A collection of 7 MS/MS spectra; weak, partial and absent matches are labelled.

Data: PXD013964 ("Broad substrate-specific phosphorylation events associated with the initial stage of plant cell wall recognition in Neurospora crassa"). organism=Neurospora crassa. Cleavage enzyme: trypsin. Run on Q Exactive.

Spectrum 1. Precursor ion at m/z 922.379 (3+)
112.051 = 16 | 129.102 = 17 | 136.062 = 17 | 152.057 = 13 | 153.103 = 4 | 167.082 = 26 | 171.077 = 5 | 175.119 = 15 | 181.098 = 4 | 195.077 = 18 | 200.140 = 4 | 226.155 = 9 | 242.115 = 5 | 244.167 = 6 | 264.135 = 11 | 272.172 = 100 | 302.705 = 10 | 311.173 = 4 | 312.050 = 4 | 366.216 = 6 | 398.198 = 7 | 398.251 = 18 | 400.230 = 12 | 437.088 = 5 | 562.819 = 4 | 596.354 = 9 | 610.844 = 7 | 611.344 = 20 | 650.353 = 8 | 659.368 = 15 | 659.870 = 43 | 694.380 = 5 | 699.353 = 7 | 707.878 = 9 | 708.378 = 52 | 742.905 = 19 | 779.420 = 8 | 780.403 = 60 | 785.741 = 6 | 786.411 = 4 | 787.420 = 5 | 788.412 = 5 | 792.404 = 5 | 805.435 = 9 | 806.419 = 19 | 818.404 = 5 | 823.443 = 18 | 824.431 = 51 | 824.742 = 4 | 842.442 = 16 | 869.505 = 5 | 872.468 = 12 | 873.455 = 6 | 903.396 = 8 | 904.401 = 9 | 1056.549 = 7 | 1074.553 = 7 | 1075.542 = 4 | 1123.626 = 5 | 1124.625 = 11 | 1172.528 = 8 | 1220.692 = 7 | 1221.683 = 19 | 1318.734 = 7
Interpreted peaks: 129.102 is y1-H2O, 200.140 is b2, 226.155 is y2-H2O, 244.167 is y2, 311.173 is b3-H2O, 398.198 is b4-H3PO4, 650.353 is y14-H3PO4++, 699.353 is y14++, 708.378 is y8-H2O, 805.435 is y9-H2O, 806.419 is y9-NH3, 823.443 is y9, 1074.553 is y12-H3PO4, 1172.528 is y12
Leading candidate: KAES[Phospho]PLS[Phospho]DAAAS[Phospho]PKPT[Phospho]APGPSSPGPK
Est. probability: 35%
Lower-ranked matches: KAES[Phospho]PLS[Phospho]DAAAS[Phospho]PKPTAPGPSS[Phospho]PGPK (confidence 5%)
Localization is not certain.

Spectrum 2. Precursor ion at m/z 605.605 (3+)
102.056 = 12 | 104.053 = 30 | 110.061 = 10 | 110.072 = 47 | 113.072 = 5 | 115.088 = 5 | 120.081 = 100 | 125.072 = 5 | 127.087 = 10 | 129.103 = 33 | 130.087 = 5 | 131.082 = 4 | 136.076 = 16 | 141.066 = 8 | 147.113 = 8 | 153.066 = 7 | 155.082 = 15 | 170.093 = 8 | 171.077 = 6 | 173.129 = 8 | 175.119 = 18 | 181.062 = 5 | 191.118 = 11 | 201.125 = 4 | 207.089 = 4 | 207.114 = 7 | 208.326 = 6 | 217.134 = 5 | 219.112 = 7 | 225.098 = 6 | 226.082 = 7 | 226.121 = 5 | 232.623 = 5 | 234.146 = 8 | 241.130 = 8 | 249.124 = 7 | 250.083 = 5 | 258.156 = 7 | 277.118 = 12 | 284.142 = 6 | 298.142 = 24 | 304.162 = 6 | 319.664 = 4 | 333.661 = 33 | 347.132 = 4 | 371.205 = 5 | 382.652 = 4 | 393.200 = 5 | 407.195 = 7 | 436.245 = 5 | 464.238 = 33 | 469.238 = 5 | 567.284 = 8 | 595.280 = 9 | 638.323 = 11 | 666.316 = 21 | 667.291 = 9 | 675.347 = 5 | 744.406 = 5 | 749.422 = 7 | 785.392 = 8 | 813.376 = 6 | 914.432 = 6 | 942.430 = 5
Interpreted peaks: nothing assigned
Leading candidate: unassigned

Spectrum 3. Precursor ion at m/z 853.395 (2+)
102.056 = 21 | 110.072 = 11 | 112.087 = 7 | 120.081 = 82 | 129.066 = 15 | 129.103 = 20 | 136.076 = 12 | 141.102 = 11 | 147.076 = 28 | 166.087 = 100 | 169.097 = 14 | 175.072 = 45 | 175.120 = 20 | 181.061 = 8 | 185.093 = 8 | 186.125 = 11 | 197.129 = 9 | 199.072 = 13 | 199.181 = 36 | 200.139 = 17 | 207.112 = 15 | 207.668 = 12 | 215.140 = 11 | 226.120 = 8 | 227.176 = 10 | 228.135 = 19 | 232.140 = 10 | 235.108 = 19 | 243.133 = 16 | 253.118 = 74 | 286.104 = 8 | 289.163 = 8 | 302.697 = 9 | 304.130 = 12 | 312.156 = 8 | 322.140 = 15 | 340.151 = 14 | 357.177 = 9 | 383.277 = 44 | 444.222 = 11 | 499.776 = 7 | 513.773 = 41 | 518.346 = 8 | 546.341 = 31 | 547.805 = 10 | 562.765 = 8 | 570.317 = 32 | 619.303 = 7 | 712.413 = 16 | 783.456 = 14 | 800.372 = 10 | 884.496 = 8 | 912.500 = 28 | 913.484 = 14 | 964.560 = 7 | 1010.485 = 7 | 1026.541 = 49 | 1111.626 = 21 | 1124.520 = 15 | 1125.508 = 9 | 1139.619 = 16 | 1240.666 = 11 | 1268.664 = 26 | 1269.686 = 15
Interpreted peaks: 102.056 is imm. E, 112.087 is imm. R-NH3, 120.081 is imm. F, 136.076 is imm. Y, 147.076 is int(SS-CO), 166.087 is y1, 175.072 is int(SS), 199.181 is a2, 200.139 is int(NL-CO), 215.140 is int(LE-CO), 227.176 is b2, 228.135 is int(NL), 235.108 is y2-H2O, 243.133 is int(LE), 253.118 is y2, 322.140 is y3-H2O, 340.151 is y3, 357.177 is int(ENL), 383.277 is b3, 513.773 is b9-H3PO4++, 518.346 is a4, 546.341 is b4, 562.765 is b9++, 570.317 is b10-H3PO4++, 619.303 is b10++, 712.413 is b6-H3PO4, 783.456 is b7-H3PO4, 912.500 is b8-H3PO4, 1010.485 is b8, 1026.541 is b9-H3PO4, 1124.520 is b9, 1139.619 is b10-H3PO4, 1268.664 is b11-H3PO4
Leading candidate: LIRYPS[Phospho]AENLESSF
Est. probability: 99%

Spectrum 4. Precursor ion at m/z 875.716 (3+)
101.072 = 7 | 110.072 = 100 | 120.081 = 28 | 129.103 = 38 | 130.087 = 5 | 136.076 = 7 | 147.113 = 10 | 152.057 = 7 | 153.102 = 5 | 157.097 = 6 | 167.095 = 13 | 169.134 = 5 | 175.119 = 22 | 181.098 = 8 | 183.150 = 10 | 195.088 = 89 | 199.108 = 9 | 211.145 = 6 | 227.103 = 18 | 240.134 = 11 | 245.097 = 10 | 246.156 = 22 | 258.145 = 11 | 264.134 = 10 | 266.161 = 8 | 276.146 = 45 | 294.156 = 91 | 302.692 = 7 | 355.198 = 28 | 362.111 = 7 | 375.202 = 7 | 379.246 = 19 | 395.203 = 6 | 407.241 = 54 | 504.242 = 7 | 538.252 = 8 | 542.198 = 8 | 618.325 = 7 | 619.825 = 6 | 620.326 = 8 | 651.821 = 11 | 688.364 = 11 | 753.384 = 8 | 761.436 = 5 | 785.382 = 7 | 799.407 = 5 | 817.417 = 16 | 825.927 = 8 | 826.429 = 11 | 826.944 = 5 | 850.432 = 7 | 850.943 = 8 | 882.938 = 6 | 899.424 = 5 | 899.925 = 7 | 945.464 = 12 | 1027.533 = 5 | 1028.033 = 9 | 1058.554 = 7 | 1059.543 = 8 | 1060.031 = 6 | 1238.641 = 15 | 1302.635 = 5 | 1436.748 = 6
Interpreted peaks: 101.072 is imm. Q, 110.072 is imm. H, 120.081 is imm. F, 129.103 is y1-H2O, 130.087 is y1-NH3, 147.113 is y1, 258.145 is a3, 538.252 is y4
Leading candidate: IDGHQVGHPSGSFT[Phospho]EENTIFDEK as its M+1 isotope
Est. probability: 15%
Lower-ranked matches: IDGHQVGHPSGSFTEENT[Phospho]IFDEK as its M+1 isotope (confidence 15%); IDGHQVGHPS[Phospho]GSFTEENTIFDEK as its M+1 isotope (confidence 5%); IDGHQVGHPSGS[Phospho]FTEENTIFDEK as its M+1 isotope (confidence 5%)
Localization is not certain.

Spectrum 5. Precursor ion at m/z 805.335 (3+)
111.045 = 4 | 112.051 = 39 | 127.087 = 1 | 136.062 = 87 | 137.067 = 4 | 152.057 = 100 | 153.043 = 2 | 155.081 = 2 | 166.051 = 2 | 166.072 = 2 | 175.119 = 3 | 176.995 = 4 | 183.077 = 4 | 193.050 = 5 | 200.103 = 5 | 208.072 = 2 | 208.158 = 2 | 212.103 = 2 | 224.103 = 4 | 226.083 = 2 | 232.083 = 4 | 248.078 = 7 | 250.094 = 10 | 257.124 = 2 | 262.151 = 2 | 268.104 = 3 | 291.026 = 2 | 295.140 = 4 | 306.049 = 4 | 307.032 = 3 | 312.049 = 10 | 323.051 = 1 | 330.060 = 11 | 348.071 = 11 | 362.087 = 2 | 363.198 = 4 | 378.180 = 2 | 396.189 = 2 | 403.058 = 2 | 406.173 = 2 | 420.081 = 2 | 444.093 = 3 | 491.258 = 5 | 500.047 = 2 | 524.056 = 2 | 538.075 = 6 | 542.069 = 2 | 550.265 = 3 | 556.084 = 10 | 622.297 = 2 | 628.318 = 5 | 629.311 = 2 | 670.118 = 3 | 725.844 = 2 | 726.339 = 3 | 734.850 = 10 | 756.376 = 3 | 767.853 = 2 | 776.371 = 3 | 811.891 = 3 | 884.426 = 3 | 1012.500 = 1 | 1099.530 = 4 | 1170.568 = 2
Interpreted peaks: 175.119 is y1, 183.077 is b2-NH3, 200.103 is b2, 257.124 is b3, 262.151 is y2, 363.198 is y3, 491.258 is y4, 550.265 is y9++, 628.318 is y5, 629.311 is y11++, 725.844 is y13-H2O++, 726.339 is y13-NH3++, 734.850 is y13++, 756.376 is y6, 776.371 is y14-H3PO4++, 811.891 is y15-H3PO4++, 884.426 is y7, 1012.500 is y8, 1099.530 is y9, 1170.568 is y10
Leading candidate: AQGPS[Phospho]ATAT[Phospho]PNSASQQQHQTSR as its M+1 isotope
Est. probability: 70%
Lower-ranked matches: AQGPSAT[Phospho]AT[Phospho]PNSASQQQHQTSR as its M+1 isotope (confidence 20%)
Localization is not certain.

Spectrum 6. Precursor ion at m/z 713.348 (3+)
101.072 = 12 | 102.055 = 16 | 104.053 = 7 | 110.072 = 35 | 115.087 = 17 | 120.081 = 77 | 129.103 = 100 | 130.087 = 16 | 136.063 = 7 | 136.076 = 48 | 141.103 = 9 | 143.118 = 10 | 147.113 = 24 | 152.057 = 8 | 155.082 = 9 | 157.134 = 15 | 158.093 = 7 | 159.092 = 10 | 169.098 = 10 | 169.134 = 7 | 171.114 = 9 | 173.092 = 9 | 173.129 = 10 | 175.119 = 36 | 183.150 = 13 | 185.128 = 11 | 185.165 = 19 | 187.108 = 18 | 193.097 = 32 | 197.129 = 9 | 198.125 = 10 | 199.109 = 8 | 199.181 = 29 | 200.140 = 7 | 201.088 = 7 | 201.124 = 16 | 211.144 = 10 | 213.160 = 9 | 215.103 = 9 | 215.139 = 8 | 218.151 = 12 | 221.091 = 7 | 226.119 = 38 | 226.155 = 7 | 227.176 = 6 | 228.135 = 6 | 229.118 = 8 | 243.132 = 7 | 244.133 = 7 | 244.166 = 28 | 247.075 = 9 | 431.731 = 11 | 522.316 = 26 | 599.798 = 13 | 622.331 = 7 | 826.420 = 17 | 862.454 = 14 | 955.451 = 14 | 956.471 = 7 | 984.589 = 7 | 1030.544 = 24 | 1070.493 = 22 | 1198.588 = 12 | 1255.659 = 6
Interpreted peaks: 101.072 is imm. Q, 110.072 is imm. H, 120.081 is imm. F, 136.076 is imm. Y, 158.093 is y1-NH3, 159.092 is imm. W, 175.119 is y1, 193.097 is a2, 221.091 is b2, 431.731 is y7++, 522.316 is y4, 862.454 is y7, 1030.544 is y9, 1255.659 is y11
Leading candidate: GYGGDVWFPQPAPQDHPLR as its M+1 isotope
Est. probability: 75%

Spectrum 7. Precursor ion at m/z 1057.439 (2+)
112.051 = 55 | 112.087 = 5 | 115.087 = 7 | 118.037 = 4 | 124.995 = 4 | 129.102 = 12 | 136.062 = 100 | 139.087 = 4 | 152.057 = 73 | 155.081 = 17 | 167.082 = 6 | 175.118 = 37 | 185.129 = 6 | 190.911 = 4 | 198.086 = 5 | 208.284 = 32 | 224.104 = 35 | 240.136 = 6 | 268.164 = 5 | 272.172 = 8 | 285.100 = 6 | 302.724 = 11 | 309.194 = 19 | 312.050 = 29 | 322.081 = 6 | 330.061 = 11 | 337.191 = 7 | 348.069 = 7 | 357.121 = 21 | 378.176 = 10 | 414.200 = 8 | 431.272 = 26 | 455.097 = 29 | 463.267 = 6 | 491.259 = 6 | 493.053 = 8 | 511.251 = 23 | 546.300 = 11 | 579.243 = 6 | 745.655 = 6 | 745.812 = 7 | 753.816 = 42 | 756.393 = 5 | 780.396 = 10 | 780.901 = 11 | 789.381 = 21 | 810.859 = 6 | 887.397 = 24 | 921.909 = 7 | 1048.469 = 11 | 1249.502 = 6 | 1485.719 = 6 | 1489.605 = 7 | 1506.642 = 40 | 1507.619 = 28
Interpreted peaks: 112.087 is imm. R-NH3, 155.081 is b2-H2O, 175.118 is y1, 268.164 is int(PGL), 322.081 is b3-H2O, 431.272 is y3, 546.300 is y4, 753.816 is y13++, 789.381 is y6, 887.397 is y16++, 921.909 is y17-H3PO4++, 1048.469 is y9, 1489.605 is y13-NH3, 1506.642 is y13
Leading candidate: ATS[Phospho]PGLPC[Carbamidomethyl]SNGSDQDDQKR as its M+1 isotope
Est. probability: 80%
Lower-ranked matches: AT[Phospho]SPGLPC[Carbamidomethyl]SNGSDQDDQKR as its M+1 isotope (confidence 5%)
Localization is not certain.